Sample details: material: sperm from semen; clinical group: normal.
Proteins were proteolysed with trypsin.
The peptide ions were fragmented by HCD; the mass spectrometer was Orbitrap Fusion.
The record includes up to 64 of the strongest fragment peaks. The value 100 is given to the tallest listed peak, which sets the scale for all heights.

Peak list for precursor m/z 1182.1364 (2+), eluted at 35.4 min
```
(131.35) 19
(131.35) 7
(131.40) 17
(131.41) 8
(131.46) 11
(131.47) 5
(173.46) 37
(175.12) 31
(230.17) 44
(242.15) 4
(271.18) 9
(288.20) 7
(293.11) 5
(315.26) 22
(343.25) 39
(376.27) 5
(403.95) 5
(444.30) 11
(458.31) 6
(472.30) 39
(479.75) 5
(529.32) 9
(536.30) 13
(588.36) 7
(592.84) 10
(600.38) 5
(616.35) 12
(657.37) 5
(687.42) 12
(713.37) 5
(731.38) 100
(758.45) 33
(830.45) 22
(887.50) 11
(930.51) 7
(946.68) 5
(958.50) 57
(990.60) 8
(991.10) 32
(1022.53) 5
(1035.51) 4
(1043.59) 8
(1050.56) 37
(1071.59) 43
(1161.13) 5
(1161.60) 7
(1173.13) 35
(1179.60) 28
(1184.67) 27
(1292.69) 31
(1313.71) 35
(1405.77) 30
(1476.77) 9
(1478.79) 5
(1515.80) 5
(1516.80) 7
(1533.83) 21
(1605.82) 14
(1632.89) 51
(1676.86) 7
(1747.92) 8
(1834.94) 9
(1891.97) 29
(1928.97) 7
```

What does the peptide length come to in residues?
Number of residues: 20.

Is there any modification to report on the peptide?
Yes. What should be reported: a TMT 6/10/11-plex tag on the N-terminus.

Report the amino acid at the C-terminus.
It is arginine (R).

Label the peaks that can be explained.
{"175.12": "y1", "230.17": "cleaved tag", "242.15": "internal-QL", "271.18": "y2-NH3", "288.20": "y2", "293.11": "internal-EY", "315.26": "a1", "343.25": "b1", "444.30": "a2", "458.31": "y4", "472.30": "b2", "529.32": "b3", "588.36": "a4", "600.38": "y6", "616.35": "b4", "687.42": "y7", "713.37": "b5-H2O", "731.38": "b5", "758.45": "y8", "830.45": "b6", "887.50": "y9", "930.51": "a7", "958.50": "b7", "1043.59": "a8", "1050.56": "y10", "1071.59": "b8", "1173.13": "precursor-H2O²⁺", "1179.60": "y11", "1184.67": "b9", "1292.69": "y12", "1313.71": "b10", "1405.77": "y13", "1476.77": "b11", "1516.80": "y14-NH3", "1533.83": "y14", "1605.82": "b12", "1632.89": "y15", "1676.86": "b13", "1747.92": "y16", "1834.94": "b15", "1891.97": "y18"}

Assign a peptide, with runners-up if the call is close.
1. [TMT6plex]-LEGSDVQLLEYEASAAGLIR: confident, 99%